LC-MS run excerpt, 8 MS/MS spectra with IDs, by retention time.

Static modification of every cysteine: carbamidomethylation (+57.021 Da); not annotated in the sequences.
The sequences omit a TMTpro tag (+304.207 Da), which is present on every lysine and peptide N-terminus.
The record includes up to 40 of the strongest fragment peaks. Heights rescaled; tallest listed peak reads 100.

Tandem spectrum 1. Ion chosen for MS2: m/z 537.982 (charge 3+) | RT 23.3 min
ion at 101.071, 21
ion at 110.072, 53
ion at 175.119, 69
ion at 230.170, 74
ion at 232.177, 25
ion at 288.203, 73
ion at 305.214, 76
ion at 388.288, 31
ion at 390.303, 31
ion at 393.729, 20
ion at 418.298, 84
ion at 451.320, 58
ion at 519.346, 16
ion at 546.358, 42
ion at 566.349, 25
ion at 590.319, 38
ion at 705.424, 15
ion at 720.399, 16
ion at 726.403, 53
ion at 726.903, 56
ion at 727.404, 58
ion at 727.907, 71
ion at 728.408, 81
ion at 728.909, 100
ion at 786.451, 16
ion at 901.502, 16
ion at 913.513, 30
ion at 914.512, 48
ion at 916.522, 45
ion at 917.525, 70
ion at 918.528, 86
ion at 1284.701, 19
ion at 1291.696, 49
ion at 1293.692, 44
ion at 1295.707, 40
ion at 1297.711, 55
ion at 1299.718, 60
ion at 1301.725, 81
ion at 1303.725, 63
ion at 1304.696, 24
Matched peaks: y(1) +K = 451.320 | y(2) +D = 566.349 | b(1) +L = 418.298 | b(2) +Q = 546.358 | y(3)-NH3 = 705.424 | a(1) = 390.303 | Imm-Q = 101.071 | tag ion = 305.214
Suggested sequence: LQQSERDK (0.90)
Mods: only the fixed ones
Neutral mass: 1610.924 Da
Order taken from the database: Q3-R6

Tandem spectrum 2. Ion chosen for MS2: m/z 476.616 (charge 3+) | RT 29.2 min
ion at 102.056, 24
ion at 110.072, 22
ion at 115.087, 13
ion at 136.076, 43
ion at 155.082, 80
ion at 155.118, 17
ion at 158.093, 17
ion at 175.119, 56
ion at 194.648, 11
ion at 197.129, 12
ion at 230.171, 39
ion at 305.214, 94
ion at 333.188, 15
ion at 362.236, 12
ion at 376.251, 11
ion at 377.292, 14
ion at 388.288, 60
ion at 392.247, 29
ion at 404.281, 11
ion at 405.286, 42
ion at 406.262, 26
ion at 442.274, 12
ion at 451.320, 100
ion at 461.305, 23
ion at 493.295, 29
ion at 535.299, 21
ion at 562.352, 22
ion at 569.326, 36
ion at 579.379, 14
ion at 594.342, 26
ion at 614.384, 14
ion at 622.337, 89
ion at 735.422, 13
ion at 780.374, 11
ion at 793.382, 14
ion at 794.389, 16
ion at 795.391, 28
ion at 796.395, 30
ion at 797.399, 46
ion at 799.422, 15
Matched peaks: y(1) +K = 451.320 | y(2) +Q = 579.379 | b(1) +S = 392.247 | b(2) +T = 493.295 | b(3) +E = 622.337 | b(4) +L = 735.422 | y(2)-NH3 = 562.352 | a(3) = 594.342 | Imm-E = 102.056 | tag ion = 305.214
Suggested sequence: STELNQK (0.95)
Mods: only the fixed ones
Neutral mass: 1426.826 Da
Order taken from the database: none

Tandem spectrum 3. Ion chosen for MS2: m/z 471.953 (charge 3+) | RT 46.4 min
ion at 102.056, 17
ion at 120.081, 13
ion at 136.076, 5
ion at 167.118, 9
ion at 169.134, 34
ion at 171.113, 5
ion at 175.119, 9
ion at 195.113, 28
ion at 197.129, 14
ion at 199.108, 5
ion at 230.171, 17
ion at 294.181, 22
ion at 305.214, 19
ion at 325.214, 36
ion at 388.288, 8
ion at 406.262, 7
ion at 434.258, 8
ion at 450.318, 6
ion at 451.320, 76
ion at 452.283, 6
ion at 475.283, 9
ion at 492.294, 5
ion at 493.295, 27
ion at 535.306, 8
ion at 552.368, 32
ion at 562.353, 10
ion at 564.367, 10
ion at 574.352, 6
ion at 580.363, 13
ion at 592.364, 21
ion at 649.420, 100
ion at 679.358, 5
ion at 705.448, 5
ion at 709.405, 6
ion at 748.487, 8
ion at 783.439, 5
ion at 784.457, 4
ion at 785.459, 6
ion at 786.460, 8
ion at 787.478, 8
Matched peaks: y(1) +K = 451.320 | y(2) +E = 580.363 | y(3) +E = 709.405 | b(1) +T = 406.262 | b(2) +S = 493.295 | b(3) +V = 592.364 | b(4) +L = 705.448 | y(2)-H2O = 562.353 | b(2)-H2O = 475.283 | b(3)-H2O = 574.352 | a(3) = 564.367 | Imm-E = 102.056 | tag ion = 305.214
Suggested sequence: TSVLEEK (0.99)
Mods: only the fixed ones
Neutral mass: 1412.837 Da
Order taken from the database: none

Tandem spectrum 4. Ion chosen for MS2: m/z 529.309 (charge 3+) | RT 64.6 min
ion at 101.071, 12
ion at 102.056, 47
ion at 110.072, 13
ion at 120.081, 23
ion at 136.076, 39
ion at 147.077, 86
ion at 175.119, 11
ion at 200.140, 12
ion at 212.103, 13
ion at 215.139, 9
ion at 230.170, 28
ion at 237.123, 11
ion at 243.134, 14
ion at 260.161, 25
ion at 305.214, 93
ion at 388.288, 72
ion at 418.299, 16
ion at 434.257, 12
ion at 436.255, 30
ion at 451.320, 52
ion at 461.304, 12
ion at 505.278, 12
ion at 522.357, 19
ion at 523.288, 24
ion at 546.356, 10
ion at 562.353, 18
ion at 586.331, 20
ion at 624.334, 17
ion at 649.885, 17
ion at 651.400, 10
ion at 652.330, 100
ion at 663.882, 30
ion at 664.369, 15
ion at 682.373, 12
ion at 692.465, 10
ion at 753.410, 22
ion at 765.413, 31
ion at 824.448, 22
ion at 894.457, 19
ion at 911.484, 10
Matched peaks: y(1) +Q = 147.077 | y(2) +L = 260.161 | y(3) +K = 692.465 | b(1) +M = 436.255 | b(2) +S = 523.288 | b(3) +E = 652.330 | b(4) +L = 765.413 | b(5) +E = 894.457 | b(6) 2+ +K = 663.882 | y(2)-NH3 = 243.134 | b(2)-H2O = 505.278 | a(3) = 624.334 | Imm-Q = 101.071 | Imm-E = 102.056 | tag ion = 305.214
Suggested sequence: MSELEKLQ (0.99)
Mods: only the fixed ones
Neutral mass: 1584.905 Da
Order taken from the database: none

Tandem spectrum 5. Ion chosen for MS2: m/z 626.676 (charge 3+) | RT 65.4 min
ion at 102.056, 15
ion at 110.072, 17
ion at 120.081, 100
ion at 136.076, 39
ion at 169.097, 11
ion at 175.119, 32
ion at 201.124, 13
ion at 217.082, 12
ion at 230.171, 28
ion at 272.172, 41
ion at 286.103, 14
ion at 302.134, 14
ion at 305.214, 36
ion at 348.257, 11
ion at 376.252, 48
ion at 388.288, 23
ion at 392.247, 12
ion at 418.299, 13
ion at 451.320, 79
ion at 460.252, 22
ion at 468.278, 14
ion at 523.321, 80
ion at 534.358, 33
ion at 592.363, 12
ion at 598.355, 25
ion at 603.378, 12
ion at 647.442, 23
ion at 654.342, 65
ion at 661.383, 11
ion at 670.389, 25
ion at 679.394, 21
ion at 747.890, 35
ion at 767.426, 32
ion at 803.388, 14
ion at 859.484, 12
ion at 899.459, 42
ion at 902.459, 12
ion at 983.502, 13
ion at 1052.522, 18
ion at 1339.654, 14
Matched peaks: y(1) +R = 175.119 | y(4) +LGD = 460.252 | y(7) +EVD = 803.388 | y(8) +V = 902.459 | b(1) +S = 392.247 | b(3) +IS = 592.363 | b(4) +S = 679.394 | b(4)-H2O = 661.383 | b(6)-H2O = 859.484 | Imm-E = 102.056 | tag ion = 305.214
Suggested sequence: SISSPTVVEVDLGDR (0.90)
Mods: only the fixed ones
Neutral mass: 1877.006 Da
Order taken from the database: I2-S3, P5-V7, E9-D11, L12-D14

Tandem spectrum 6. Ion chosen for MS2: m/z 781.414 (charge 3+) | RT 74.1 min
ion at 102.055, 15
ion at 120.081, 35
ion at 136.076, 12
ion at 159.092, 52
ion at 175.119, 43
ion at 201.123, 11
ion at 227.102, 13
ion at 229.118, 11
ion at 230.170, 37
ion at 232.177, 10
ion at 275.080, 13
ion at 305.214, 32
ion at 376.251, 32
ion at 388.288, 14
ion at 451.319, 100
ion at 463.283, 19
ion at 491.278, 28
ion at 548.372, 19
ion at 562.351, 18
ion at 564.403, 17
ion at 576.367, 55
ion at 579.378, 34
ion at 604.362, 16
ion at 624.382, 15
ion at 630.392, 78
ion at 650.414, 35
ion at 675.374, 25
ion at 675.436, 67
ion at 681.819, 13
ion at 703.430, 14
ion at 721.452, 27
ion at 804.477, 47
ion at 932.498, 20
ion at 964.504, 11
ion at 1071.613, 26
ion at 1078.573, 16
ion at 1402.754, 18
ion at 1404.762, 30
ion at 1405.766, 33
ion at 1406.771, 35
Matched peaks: y(1) +K = 451.319 | y(2) +Q = 579.378 | y(3) +A = 650.414 | y(4) +A = 721.452 | b(1) +A = 376.251 | b(2) +S = 463.283 | b(3) +L = 576.367 | b(4) +V = 675.436 | b(5) +E = 804.477 | b(6) +C = 964.504 | y(2)-NH3 = 562.351 | a(3) = 548.372 | internal SL = 201.123 | internal VE = 229.118 | internal CN = 275.080 | Imm-E = 102.055 | Imm-W = 159.092 | tag ion = 305.214
Suggested sequence: ASLVECNWDLEAAQK (0.99)
Mods: only the fixed ones
Neutral mass: 2341.220 Da
Order taken from the database: N7-E11

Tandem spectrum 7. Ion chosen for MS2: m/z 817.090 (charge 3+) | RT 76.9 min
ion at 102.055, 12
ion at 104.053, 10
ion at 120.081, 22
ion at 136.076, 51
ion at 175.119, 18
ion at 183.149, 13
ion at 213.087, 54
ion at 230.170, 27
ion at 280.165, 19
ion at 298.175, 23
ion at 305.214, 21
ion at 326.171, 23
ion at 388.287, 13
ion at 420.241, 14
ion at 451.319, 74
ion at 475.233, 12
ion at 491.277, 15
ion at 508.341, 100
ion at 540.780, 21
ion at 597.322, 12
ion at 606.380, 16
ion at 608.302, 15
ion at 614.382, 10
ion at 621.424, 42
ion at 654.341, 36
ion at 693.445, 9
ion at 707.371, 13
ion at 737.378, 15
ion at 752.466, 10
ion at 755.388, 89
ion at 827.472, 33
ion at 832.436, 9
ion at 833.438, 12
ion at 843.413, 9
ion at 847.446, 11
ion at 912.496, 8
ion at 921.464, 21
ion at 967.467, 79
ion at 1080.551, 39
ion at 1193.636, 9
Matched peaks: y(1) +K = 451.319 | y(2) +G = 508.341 | y(3) +L = 621.424 | y(4) +M = 752.466 | y(5) +C = 912.496 | b(1) +D = 420.241 | b(2) +A = 491.277 | b(3) +Y = 654.341 | b(4) +T = 755.388 | b(6) +PD = 967.467 | b(7) +I = 1080.551 | b(8) +I = 1193.636 | b(4)-H2O = 737.378 | internal PD = 213.087 | internal PDI = 326.171 | Imm-M = 104.053 | Imm-Y = 136.076 | tag ion = 305.214
Suggested sequence: DAYTPDIIAASDCMLGK (0.99)
Mods: only the fixed ones
Neutral mass: 2448.248 Da
Order taken from the database: P5-D6, A9-D12

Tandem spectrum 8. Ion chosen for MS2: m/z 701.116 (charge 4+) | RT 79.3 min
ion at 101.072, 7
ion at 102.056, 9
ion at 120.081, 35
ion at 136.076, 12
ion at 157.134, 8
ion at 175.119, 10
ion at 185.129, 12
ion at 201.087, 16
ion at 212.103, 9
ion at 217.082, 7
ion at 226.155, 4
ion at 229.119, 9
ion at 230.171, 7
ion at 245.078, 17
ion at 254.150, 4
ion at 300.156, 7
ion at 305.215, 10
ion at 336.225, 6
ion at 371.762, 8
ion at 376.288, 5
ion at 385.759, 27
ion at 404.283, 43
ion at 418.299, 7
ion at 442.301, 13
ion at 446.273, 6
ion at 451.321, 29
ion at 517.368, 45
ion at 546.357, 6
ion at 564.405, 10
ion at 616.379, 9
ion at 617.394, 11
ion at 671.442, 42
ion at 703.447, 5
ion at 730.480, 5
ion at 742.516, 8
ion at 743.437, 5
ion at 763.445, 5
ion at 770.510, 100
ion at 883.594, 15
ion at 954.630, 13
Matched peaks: y(1) +R = 175.119 | y(4) +GTL = 446.273 | y(6) +GI = 616.379 | y(7) +F = 763.445 | b(1) +V = 404.283 | b(4) +PNQ = 743.437 | a(1) = 376.288 | internal DLA = 300.156 | Imm-Q = 101.072 | Imm-E = 102.056 | Imm-F = 120.081 | Imm-Y = 136.076 | tag ion = 305.215
Suggested sequence: VPNQLYLTM(ox)DDLADEFGIGTLR (0.90)
Mods: oxidation on M9
Neutral mass: 2800.435 Da
Order taken from the database: P2-Q4, L5-E15, G17-I18, G19-L21

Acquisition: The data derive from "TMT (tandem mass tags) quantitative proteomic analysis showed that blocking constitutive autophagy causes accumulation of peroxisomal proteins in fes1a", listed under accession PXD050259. Biological source: Arabidopsis thaliana. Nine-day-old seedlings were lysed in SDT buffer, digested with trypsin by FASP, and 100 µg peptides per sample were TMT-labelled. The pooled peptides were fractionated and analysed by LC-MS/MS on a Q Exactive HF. The sample: material: seedlings; medium: MS solid medium. Proteins were subjected to digestion with trypsin. Fragmentation by HCD; spectra measured on Q Exactive HF.